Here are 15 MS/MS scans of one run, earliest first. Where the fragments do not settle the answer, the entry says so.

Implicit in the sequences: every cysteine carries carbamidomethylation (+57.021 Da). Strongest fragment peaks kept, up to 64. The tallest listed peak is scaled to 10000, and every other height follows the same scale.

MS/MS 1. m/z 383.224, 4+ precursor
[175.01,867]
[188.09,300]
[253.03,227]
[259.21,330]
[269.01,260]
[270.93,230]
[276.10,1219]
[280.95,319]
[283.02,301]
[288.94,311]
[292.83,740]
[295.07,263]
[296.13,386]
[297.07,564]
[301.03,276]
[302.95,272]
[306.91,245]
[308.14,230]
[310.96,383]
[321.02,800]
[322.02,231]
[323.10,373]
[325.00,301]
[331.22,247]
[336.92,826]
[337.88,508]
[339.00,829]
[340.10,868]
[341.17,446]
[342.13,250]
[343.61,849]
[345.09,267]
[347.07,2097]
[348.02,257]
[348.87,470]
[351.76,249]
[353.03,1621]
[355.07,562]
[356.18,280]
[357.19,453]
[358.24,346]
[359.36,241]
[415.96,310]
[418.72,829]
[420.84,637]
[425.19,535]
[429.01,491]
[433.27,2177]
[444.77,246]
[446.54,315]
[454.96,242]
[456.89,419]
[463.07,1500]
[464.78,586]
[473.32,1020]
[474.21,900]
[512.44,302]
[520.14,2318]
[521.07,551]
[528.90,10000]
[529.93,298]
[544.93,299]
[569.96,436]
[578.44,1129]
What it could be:
#1 ANTKKSAINQVVTR, 0.90
Elemental formula: C64H116N22O21; Explained intensity: 32%; Backbone bonds with an ion: 4 of 13; Order not shown by the fragments: A1-Q10
Assigned peaks:
| m/z | ion |
|---|---|
| 175.01 | y1 |
| 276.10 | y2 |
| 528.90 | b10 2+ |
| 353.03 | b10 3+ |
| 578.44 | b11 2+ |

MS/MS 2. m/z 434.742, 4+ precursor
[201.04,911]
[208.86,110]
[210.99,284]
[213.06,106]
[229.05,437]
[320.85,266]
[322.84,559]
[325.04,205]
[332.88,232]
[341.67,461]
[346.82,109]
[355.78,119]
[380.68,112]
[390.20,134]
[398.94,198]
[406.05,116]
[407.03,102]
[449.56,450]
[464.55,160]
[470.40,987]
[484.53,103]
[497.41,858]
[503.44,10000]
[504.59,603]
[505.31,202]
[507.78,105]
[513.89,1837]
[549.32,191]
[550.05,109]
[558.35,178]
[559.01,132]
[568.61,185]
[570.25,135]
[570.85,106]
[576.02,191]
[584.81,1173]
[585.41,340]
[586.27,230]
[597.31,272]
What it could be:
#1 DLVRIIETDHVQAAR, 0.99
Elemental formula: C74H126N24O24; Explained intensity: 63%; Backbone bonds with an ion: 5 of 14; Order not shown by the fragments: D1-L2, R4-I5, T8-R15
Assigned peaks:
| m/z | ion |
|---|---|
| 449.56 | y8 2+ |
| 513.89 | y9 2+ |
| 470.40 | y12 3+ |
| 503.44 | y13 3+ |
| 597.31 | b5 |
| 201.04 | a2 |

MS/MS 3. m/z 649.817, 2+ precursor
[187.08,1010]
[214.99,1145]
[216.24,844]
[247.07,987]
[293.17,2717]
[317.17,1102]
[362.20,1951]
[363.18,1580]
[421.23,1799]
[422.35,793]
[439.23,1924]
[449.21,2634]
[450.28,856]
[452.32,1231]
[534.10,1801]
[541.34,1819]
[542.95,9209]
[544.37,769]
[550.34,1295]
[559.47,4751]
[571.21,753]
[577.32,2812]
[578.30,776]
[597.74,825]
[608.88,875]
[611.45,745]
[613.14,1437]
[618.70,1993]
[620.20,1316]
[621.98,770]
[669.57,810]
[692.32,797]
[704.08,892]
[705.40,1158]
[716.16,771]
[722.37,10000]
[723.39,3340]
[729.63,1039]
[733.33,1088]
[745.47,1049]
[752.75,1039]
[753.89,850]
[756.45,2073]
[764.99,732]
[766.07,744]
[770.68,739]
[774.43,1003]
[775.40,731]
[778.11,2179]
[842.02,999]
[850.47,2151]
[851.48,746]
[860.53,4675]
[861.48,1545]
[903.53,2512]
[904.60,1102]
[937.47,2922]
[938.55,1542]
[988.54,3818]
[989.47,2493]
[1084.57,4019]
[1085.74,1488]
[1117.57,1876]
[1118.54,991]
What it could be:
#1 DVFSKPSVQEY, 0.99
Elemental formula: C59H87N13O20; Explained intensity: 63%; Backbone bonds with an ion: 7 of 10; Order not shown by the fragments: D1-V2, P6-V8
Assigned peaks:
| m/z | ion |
|---|---|
| 439.23 | y3 |
| 722.37 | y6 |
| 850.47 | y7 |
| 937.47 | y8 |
| 1084.57 | y9 |
| 542.95 | y9 2+ |
| 214.99 | b2 |
| 362.20 | b3 |
| 449.21 | b4 |
| 577.32 | b5 |
| 860.53 | b8 |
| 988.54 | b9 |
| 1117.57 | b10 |
| 559.47 | b10 2+ |
| 293.17 | y2-H2O |
| 187.08 | a2 |
| 421.23 | a4 or y3-H2O |
| 450.28 | b4 13C |
| 578.30 | b5 13C |
| 723.39 | y6 13C |
| 851.48 | y7 13C |
| 861.48 | b8 13C |
| 938.55 | y8 13C |
| 989.47 | b9 13C |
| 1085.74 | y9 13C |
| 1118.54 | b10 13C |

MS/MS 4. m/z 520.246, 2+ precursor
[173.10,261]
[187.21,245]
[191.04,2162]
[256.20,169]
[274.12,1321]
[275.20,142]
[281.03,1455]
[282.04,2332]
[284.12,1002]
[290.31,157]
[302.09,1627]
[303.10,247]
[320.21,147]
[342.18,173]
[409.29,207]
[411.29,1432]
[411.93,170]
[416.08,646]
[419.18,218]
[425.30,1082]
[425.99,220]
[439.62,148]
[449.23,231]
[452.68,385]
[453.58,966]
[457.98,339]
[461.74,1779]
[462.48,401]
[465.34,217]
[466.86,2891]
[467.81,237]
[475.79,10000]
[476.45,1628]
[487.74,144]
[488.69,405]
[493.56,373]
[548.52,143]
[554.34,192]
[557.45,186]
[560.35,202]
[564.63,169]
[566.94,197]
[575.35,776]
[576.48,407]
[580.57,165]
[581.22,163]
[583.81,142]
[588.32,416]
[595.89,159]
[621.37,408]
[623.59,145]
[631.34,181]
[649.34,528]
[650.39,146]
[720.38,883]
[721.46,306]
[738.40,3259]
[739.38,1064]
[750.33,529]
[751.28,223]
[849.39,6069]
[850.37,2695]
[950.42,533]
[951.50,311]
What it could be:
#1 DWYREVTA, 0.99
Elemental formula: C47H66N12O15; Explained intensity: 67%; Backbone bonds with an ion: 6 of 7; Order not shown by the fragments: D1-W2
Assigned peaks:
| m/z | ion |
|---|---|
| 191.04 | y2 |
| 419.18 | y4 |
| 575.35 | y5 |
| 738.40 | y6 |
| 302.09 | b2 |
| 621.37 | b4 |
| 750.33 | b5 |
| 849.39 | b6 |
| 425.30 | b6 2+ |
| 950.42 | b7 |
| 475.79 | b7 2+ |
| 173.10 | y2-H2O |
| 720.38 | y6-H2O |
| 284.12 | b2-H2O |
| 466.86 | b7-H2O 2+ |
| 274.12 | a2 |
| 721.46 | y6-H2O 13C |
| 739.38 | y6 13C |
| 751.28 | b5 13C |
| 850.37 | b6 13C |
| 951.50 | b7 13C |

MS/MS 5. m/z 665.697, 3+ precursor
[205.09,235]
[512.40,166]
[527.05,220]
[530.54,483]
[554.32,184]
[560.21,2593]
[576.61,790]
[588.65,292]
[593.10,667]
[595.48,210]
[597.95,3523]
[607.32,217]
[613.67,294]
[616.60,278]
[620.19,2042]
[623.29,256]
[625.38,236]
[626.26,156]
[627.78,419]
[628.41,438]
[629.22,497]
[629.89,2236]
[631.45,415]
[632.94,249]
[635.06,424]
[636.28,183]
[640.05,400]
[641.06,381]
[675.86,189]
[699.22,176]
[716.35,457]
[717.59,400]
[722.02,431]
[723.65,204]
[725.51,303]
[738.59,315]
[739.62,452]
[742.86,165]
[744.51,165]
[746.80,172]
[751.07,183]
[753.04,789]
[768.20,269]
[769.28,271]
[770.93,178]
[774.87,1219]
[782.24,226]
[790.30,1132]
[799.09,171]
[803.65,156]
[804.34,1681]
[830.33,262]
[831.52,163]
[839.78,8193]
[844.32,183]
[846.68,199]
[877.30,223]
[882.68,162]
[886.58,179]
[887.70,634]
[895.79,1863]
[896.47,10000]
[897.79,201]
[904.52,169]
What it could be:
#1 DISPKNIGKVVQPTEAIEG, 0.90
Elemental formula: C87H147N23O30; Explained intensity: 54%; Backbone bonds with an ion: 6 of 18; Order not shown by the fragments: D1-V10, V11-Q12, P13-T14, E18-G19
Assigned peaks:
| m/z | ion |
|---|---|
| 205.09 | y2 |
| 716.35 | y7 |
| 527.05 | b10 2+ |
| 739.62 | b14 2+ |
| 804.34 | b15 2+ |
| 839.78 | b16 2+ |
| 560.21 | b16 3+ |
| 896.47 | b17 2+ |
| 597.95 | b17 3+ |

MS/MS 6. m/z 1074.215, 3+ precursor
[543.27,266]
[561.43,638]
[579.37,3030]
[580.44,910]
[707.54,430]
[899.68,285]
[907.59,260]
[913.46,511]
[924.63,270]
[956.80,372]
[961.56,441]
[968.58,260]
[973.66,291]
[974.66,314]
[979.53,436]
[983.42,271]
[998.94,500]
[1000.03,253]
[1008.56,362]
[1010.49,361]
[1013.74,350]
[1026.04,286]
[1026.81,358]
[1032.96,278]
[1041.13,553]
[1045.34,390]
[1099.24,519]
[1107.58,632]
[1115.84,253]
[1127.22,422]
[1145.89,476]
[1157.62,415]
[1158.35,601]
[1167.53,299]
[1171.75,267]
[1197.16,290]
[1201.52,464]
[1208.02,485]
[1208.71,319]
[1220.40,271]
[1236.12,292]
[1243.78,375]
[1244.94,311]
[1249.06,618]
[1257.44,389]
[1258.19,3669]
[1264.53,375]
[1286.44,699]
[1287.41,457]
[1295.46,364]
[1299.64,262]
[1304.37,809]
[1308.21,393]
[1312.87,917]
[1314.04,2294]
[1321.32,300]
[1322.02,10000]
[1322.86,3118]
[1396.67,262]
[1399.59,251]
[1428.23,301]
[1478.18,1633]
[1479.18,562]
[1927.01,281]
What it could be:
#1 DELAGKRNVVIVSSAGNNGPAYTTVGAPGGTTF, 0.90
Elemental formula: C139H222N40O48; Explained intensity: 43%; Backbone bonds with an ion: 10 of 32; Order not shown by the fragments: D1-K6, R7-V9, V10-V12, S13-A21, V25-G26, P28-T31, T32-F33
Assigned peaks:
| m/z | ion |
|---|---|
| 579.37 | y6 |
| 907.59 | y10 |
| 1008.56 | y11 |
| 1171.75 | y12 |
| 1927.01 | y21 |
| 1304.37 | y27 2+ |
| 983.42 | b9 |
| 1157.62 | b23 2+ |
| 1208.02 | b24 2+ |
| 1286.44 | b26 2+ |
| 1322.02 | b27 2+ |
| 1478.18 | b31 2+ |
| 1312.87 | b27-H2O 2+ |
| 580.44 | y6 13C |

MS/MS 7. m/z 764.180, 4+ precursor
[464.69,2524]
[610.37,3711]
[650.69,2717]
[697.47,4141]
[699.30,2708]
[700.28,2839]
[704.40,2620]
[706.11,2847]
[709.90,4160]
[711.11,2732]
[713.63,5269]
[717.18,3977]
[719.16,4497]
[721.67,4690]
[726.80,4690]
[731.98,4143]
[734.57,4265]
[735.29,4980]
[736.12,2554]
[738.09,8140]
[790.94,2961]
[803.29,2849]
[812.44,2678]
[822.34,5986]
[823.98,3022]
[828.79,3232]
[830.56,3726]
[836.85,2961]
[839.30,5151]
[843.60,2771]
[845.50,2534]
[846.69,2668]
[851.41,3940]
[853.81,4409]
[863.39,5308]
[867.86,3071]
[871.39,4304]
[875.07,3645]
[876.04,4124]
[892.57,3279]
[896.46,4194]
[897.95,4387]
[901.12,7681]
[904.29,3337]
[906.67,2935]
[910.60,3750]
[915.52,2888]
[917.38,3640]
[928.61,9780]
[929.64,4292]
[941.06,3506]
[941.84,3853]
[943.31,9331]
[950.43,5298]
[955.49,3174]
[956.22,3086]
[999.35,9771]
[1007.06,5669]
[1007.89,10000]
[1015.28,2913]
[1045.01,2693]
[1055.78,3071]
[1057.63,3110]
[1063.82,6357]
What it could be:
#1 DIFGRQKVLPTGISEGLSNIPAKEAIKTA, 0.99
Elemental formula: C136H229N37O42; Explained intensity: 28%; Backbone bonds with an ion: 8 of 28; Order not shown by the fragments: D1-K7, P10-G12, S14-L17, S18-N19, P21-A29
Assigned peaks:
| m/z | ion |
|---|---|
| 928.61 | y9 |
| 464.69 | y9 2+ |
| 871.39 | y17 2+ |
| 999.35 | y20 2+ |
| 1055.78 | y21 2+ |
| 845.50 | b7 |
| 1057.63 | b9 |
| 713.63 | b13 2+ |
| 906.67 | b17 2+ |
| 1007.06 | b19 2+ |
| 1063.82 | b20 2+ |
| 699.30 | b6-H2O |
| 700.28 | b6-NH3 |
| 812.44 | b15-H2O 2+ |
| 704.40 | y21 3+ or b13-H2O 2+ |
| 950.43 | y19 2+ or b18 2+ |
| 929.64 | y9 13C |

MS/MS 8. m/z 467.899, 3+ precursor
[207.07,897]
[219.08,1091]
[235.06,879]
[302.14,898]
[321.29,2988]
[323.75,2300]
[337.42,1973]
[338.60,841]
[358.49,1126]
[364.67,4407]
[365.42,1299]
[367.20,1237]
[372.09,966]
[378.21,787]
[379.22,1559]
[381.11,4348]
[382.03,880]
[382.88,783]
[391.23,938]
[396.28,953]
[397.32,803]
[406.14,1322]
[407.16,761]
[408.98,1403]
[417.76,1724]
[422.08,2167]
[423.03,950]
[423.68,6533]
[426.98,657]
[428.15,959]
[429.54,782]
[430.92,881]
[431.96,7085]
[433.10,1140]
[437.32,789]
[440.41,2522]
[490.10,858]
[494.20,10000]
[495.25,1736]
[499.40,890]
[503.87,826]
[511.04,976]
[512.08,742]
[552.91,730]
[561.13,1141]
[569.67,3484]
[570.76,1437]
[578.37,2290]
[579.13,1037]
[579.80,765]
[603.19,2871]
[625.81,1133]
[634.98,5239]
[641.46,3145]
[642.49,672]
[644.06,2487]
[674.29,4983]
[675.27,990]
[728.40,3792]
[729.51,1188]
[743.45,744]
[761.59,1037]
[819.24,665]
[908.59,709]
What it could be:
#1 DMKDIASFIHQP, 0.99
Elemental formula: C62H96N16O19S; Explained intensity: 48%; Backbone bonds with an ion: 8 of 11; Order not shown by the fragments: D1-M2, K3-D4, Q11-P12
Assigned peaks:
| m/z | ion |
|---|---|
| 381.11 | y3 |
| 494.20 | y4 |
| 641.46 | y5 |
| 321.29 | y5 2+ |
| 728.40 | y6 |
| 364.67 | y6 2+ |
| 578.37 | y10 2+ |
| 490.10 | b4 |
| 603.19 | b5 |
| 302.14 | b5 2+ |
| 674.29 | b6 |
| 579.80 | b10 2+ |
| 372.09 | b7-H2O 2+ |
| 219.08 | a2 |
| 634.98 | b11-H2O 2+ or y11-H2O 2+ |
| 644.06 | y11 2+ or b11 2+ |
| 382.03 | y3 13C |
| 495.25 | y4 13C |
| 642.49 | y5 13C |
| 675.27 | b6 13C |
| 729.51 | y6 13C |

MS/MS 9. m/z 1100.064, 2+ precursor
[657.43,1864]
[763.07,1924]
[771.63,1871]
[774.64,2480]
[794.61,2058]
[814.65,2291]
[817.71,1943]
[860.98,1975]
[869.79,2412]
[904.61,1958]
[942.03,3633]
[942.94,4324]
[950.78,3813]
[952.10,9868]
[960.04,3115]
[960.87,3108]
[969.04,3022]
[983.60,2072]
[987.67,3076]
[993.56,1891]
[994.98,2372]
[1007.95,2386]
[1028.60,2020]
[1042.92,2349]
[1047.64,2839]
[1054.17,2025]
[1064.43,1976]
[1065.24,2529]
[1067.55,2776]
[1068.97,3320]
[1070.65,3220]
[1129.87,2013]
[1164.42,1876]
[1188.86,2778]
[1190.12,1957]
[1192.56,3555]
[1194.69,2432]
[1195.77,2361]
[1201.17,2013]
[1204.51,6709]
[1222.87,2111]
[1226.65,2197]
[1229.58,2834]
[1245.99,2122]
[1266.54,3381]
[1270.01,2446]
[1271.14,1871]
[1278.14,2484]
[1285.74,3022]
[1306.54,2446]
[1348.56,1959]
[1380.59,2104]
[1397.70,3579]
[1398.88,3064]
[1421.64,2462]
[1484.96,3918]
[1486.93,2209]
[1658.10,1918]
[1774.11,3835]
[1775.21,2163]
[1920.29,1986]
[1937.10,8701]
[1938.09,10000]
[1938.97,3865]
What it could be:
#1 DVLKNSGPATTSLLSSTTYPF, 0.90
Elemental formula: C98H155N23O34; Explained intensity: 27%; Backbone bonds with an ion: 8 of 20; Order not shown by the fragments: V2-S6, G7-T10, T11-S12, S16-T18, P20-F21
Assigned peaks:
| m/z | ion |
|---|---|
| 1028.60 | y9 |
| 1042.92 | y20 2+ |
| 657.43 | b6 |
| 983.60 | b10 |
| 1397.70 | b14 |
| 1484.96 | b15 |
| 1774.11 | b18 |
| 1937.10 | b19 |
| 969.04 | b19 2+ |
| 794.61 | b8-NH3 |
| 1067.55 | b11-NH3 |
| 1398.88 | b14 13C |
| 1775.21 | b18 13C |
| 1938.09 | b19 13C |

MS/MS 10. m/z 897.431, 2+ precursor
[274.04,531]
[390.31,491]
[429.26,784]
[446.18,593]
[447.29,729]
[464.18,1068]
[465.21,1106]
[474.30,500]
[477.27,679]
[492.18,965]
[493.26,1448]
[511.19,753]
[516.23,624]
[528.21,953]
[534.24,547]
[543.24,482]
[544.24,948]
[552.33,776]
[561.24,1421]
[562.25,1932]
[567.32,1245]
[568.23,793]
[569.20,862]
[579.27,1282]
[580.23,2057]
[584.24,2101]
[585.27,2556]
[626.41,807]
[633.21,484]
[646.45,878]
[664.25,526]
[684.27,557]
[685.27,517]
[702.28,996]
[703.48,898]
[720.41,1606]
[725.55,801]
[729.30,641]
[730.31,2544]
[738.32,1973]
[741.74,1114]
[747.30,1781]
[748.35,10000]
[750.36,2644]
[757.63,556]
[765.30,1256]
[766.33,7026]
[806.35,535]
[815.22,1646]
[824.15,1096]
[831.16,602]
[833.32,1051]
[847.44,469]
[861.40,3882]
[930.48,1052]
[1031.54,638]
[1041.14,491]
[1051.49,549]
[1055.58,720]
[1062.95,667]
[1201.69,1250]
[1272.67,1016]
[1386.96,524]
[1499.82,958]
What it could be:
#1 DVLSRDEDTGLANLFE, 0.90
Elemental formula: C76H120N20O30; Explained intensity: 11%; Backbone bonds with an ion: 6 of 15; Order not shown by the fragments: D1-D8, G10-L11, N13-L14
Assigned peaks:
| m/z | ion |
|---|---|
| 930.48 | b8 |
| 1031.54 | b9 |
| 1201.69 | b11 |
| 1272.67 | b12 |
| 1499.82 | b14 |
| 824.15 | b15 2+ |
| 390.31 | y3-H2O |
| 847.44 | y8-NH3 |
| 543.24 | a5 |
| 815.22 | b7 or b15-H2O 2+ |

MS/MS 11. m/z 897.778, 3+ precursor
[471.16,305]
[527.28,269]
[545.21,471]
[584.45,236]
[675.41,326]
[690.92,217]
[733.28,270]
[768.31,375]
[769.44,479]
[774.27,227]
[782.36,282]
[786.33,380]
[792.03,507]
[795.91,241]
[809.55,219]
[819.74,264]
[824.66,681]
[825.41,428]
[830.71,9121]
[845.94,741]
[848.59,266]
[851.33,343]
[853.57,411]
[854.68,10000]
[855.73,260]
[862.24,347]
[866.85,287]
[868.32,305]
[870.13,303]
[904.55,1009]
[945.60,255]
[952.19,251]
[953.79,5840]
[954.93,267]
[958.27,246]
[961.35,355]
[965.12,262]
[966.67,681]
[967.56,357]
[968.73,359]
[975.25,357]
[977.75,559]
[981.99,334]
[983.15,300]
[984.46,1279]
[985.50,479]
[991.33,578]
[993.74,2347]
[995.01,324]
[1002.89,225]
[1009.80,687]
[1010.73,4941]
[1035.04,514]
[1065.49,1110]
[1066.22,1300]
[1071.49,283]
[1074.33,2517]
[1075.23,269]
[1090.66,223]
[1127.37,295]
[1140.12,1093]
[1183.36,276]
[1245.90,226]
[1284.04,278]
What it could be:
#1 DSPNMQLVVPNNFQQMFIHHPVV, 0.60
Assigned peaks:
| m/z | ion |
|---|---|
| 854.68 | y14 2+ |
| 953.79 | y16 2+ |
| 1074.33 | y18 2+ |
| 830.71 | y21 3+ |
| 545.21 | b5 |
| 786.33 | b7 |
| 984.46 | b9 |
| 768.31 | b7-H2O |
| 1065.49 | y18-NH3 2+ or y18-H2O 2+ |
| 985.50 | b9 13C |

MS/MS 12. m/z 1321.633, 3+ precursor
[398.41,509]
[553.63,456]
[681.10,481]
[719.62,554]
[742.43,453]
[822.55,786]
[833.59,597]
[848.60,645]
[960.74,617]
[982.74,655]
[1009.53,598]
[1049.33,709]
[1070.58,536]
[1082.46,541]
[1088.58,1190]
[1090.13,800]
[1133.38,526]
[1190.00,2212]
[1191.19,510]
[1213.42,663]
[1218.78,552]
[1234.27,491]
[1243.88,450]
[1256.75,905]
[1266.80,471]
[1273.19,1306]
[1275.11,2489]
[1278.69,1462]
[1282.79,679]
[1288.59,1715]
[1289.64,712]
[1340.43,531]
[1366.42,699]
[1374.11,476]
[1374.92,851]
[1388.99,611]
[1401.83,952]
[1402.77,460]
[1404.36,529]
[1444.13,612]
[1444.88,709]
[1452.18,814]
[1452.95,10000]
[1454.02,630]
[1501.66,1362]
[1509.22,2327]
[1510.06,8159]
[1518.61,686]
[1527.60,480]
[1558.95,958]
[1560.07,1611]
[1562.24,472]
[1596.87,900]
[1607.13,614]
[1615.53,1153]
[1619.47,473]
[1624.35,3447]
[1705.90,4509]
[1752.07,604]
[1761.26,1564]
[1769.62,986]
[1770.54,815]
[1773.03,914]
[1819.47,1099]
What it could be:
#1 DLVVQYEVNPEEGLNCGGAYLKLLAEPTHGEM(+15.99)SNSI, 0.90
Elemental formula: C171H268N44O60S2; Explained intensity: 22%; Backbone bonds with an ion: 9 of 35; Order not shown by the fragments: D1-E7, P10-E12, G13-L14, N15-L23, P27-I36
Assigned peaks:
| m/z | ion |
|---|---|
| 1088.58 | y10 |
| 1288.59 | y12 |
| 1401.83 | y13 |
| 1190.00 | y22 2+ |
| 1275.11 | y24 2+ |
| 1452.18 | y27 2+ |
| 1509.22 | y28 2+ |
| 1558.95 | y29 2+ |
| 1374.11 | b25 2+ |
| 1070.58 | y10-H2O |
| 1596.87 | b29-H2O 2+ |
| 1444.88 | a13 |
| 1289.64 | y12 13C |
| 1402.77 | y13 13C |

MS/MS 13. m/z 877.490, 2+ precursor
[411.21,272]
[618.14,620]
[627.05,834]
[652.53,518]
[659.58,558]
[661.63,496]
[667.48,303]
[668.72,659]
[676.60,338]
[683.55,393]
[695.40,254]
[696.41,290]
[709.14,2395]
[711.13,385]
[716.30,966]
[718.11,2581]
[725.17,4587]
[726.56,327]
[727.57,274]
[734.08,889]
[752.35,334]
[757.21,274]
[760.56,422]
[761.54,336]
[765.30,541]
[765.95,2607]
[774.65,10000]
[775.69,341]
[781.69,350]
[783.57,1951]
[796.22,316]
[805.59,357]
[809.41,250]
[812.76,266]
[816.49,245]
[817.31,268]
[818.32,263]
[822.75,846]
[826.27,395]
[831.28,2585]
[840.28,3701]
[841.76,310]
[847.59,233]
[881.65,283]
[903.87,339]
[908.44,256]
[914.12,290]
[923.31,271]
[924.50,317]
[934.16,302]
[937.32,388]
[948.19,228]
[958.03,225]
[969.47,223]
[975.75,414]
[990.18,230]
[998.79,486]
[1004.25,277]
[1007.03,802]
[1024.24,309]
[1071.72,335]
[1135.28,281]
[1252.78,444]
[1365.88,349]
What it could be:
#1 DDLGINPAKNTILTVLG, 0.99
Elemental formula: C77H132N20O26; Explained intensity: 26%; Backbone bonds with an ion: 8 of 16; Order not shown by the fragments: D1-P7, T11-I12, L13-T14
Assigned peaks:
| m/z | ion |
|---|---|
| 716.30 | y7 |
| 725.17 | b7 |
| 796.22 | b8 |
| 924.50 | b9 |
| 627.05 | b12 2+ |
| 734.08 | b14 2+ |
| 783.57 | b15 2+ |
| 840.28 | b16 2+ |

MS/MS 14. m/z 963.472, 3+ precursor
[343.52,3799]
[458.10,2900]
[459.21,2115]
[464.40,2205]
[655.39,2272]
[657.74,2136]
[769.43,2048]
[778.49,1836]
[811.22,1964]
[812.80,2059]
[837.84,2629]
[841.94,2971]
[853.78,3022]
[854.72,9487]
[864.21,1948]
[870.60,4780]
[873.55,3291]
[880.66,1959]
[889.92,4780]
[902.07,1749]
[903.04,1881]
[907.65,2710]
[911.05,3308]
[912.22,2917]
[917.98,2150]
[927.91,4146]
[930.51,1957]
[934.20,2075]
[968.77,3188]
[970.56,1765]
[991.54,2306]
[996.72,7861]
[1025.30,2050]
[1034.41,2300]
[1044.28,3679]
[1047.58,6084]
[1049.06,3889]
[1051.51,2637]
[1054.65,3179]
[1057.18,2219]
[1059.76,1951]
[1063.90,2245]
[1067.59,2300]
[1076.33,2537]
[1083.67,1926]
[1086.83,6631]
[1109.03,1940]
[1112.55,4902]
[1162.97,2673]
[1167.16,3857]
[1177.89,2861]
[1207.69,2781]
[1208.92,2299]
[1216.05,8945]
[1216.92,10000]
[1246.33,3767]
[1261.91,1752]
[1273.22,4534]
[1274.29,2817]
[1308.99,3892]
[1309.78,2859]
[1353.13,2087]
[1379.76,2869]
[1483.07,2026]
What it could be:
#1 DLVNQSPIGQGVVASQNQFEYGVDPNL, 0.60
Assigned peaks:
| m/z | ion |
|---|---|
| 458.10 | y4 |
| 854.72 | b17 2+ |
| 1216.05 | b23 2+ |
| 1047.58 | b20-H2O 2+ |

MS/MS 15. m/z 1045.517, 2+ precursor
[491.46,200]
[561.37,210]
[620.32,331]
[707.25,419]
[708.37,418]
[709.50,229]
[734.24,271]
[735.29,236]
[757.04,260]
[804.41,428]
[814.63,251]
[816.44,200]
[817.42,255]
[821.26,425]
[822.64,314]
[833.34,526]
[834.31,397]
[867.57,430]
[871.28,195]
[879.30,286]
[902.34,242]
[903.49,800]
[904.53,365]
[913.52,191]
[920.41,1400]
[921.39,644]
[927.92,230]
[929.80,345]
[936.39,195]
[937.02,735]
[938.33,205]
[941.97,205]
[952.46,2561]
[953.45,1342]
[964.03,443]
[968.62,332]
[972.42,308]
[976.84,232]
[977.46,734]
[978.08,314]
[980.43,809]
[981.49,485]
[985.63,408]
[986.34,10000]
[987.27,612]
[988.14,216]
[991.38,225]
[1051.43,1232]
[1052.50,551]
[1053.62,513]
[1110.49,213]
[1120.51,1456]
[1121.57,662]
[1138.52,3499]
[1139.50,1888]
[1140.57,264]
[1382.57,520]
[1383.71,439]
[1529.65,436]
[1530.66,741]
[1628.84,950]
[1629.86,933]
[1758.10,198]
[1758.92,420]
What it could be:
#1 DVELICHIASPFFVENVT, 0.98
Elemental formula: C95H144N22O29S; Explained intensity: 62%; Backbone bonds with an ion: 8 of 17; Order not shown by the fragments: D1-L4, I5-I8, P11-F12, E15-V17
Assigned peaks:
| m/z | ion |
|---|---|
| 561.37 | y5 |
| 952.46 | y8 |
| 817.42 | y14 2+ |
| 980.43 | b8 |
| 1051.43 | b9 |
| 1138.52 | b10 |
| 1382.57 | b12 |
| 1529.65 | b13 |
| 1628.84 | b14 |
| 986.34 | b17 2+ |
| 1120.51 | b10-H2O |
| 953.45 | y8 13C |
| 981.49 | b8 13C |
| 1052.50 | b9 13C |
| 1121.57 | b10-H2O 13C |
| 1139.50 | b10 13C |
| 1383.71 | b12 13C |
| 1629.86 | b14 13C |

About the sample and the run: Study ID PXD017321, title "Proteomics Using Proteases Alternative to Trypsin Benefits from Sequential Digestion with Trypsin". The sample was prepared from Schizosaccharomyces pombe OY26. Cells lysed in RIPA with protease inhibitors, short in-gel run on 4-12% Bis-Tris gel, reduction/alkylation, in-gel digestion (AspN or GluC, 16 h), C18 StageTip desalting; nanoLC C18 110 min gradient, Orbitrap Elite, top-20 CID in ion trap. The digest was prepared with Asp-N. Mass spectrometer: LTQ Orbitrap Elite. Fragmentation method: CID. Low-resolution MS/MS; allow 0.5 m/z on fragment masses.